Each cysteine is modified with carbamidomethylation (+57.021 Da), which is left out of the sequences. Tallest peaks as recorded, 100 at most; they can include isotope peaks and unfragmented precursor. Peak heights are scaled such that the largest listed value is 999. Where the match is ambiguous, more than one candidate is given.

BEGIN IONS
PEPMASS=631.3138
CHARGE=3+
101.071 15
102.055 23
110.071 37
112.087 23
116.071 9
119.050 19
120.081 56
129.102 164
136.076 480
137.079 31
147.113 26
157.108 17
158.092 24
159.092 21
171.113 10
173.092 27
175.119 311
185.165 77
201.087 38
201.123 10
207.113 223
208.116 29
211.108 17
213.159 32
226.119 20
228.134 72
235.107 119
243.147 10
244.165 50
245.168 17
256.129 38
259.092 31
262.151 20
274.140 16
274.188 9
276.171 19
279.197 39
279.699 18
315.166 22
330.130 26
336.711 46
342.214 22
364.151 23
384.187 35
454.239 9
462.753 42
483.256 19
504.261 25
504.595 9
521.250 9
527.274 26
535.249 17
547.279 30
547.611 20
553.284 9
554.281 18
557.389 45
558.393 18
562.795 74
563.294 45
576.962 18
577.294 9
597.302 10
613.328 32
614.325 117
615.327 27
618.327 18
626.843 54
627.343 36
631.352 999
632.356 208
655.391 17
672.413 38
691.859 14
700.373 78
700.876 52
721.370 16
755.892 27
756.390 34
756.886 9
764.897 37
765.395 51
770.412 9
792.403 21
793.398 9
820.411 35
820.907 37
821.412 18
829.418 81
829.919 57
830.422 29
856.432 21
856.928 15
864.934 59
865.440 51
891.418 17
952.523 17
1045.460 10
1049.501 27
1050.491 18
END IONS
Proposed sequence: YAEEFKAEHDDLIRR
ID confidence: 99%
PTMs: none
Chemical formula: C83H126N24O27
Calculated mass: 1890.9224 Da
Matched intensity: 54%
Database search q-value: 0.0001
Identified fragments: 136.076 Imm-Y; 175.119 y1; 207.113 a2; 235.107 b2; 829.418 y13²⁺; 700.373 y11²⁺; 562.795 y9²⁺; 864.934 y14²⁺; 829.919 y13²⁺ M+1; 120.081 Imm-F; 626.843 y10²⁺; 700.876 y11²⁺ M+1; 865.440 y14²⁺ M+1; 765.395 y12²⁺ M+1; 336.711 y5²⁺; 557.389 y4; 563.294 y9²⁺ M+1; 462.753 y7²⁺; 279.197 y4²⁺; 672.413 y5; 201.087 int AE; 764.897 y12²⁺; 820.907 y13-H2O²⁺ M+1; 110.071 Imm-H; 627.343 y10²⁺ M+1; 820.411 y13-H2O²⁺; 756.390 y12-NH3²⁺; 137.079 Imm-Y M+1; 259.092 int EE; 208.116 a2 M+1; 830.422 y13²⁺ M+2; 173.092 int AE-CO; 755.892 y12-H2O²⁺; 527.274 y8²⁺; 330.130 int AEE; 158.092 y1-NH3; 112.087 Imm-R-NH3; 364.151 b3; 102.055 Imm-E; 856.432 y14-NH3²⁺; 276.171 int FK; 558.393 y4 M+1; 576.962 y14³⁺; 618.327 y10-NH3²⁺; 821.412 y13-H2O²⁺ M+2; 279.699 y4²⁺ M+1; 554.281 y9-NH3²⁺; 157.108 y1-H2O; 655.391 y5-NH3; 856.928 y14-NH3²⁺ M+1; 691.859 y11-NH3²⁺; 770.412 y6-NH3; 553.284 y13³⁺; 454.239 y7-NH3²⁺; 577.294 y14³⁺ M+1; 756.886 y12-NH3²⁺ M+1

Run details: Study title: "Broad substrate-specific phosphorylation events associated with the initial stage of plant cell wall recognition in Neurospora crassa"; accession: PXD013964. The analysed material came from Neurospora crassa. Sample conditions: strain: FGSC 2489; genotype: wild type; medium: Vogel's salts, pre-grown on 2% sucrose; treatment: glucomannodextrins; dose: 2 mM; time: 2 minute. The digesting enzyme was trypsin. The experiment used Q Exactive as its mass spectrometer.